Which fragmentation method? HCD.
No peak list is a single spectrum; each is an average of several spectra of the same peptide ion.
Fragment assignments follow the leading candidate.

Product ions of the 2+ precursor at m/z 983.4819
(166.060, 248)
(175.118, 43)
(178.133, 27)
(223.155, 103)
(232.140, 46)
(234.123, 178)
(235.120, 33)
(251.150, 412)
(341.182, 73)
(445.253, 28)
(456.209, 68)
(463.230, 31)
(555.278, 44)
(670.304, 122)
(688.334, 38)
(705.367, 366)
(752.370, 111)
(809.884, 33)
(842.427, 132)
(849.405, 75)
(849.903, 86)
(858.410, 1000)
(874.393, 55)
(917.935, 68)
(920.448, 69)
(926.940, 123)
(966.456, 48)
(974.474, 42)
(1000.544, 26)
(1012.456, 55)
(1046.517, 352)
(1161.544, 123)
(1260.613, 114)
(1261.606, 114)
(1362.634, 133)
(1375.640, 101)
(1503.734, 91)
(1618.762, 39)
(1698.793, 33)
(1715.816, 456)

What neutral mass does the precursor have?
Evaluating 2 × (m/z − 1.00728) gives 1964.949 Da.

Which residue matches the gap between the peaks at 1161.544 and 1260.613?
Delta = 99.069; match: valine (V) (residue mass 99.068).

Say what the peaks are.
175.118 y1; 223.155 a2; 232.140 y2; 235.120 internal-HP; 251.150 b2; 341.182 internal-PDK; 445.253 y4; 456.209 internal-PDKD; 463.230 b4; 555.278 internal-PDKDV; 670.304 internal-PDKDVD; 705.367 y6; 752.370 y13++; 809.884 y14++; 842.427 y7; 849.405 y15-H2O++; 849.903 y15-NH3++; 858.410 y15++; 917.935 y16-H2O++; 920.448 b8; 926.940 y16++; 974.474 prec-H2O++; 1046.517 y9; 1161.544 y10; 1260.613 y11; 1261.606 b11; 1375.640 y12; 1503.734 y13; 1618.762 y14; 1698.793 y15-NH3; 1715.816 y15

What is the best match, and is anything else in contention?
IHPDKDVDGFHPYNVGR (99%)

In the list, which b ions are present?
b2, b4, b8 and b11.

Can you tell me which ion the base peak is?
The ion observed at m/z 858.410 is y15++. It represents the last 15 residues (PDKDVDGFHPYNVGR), charge 2+.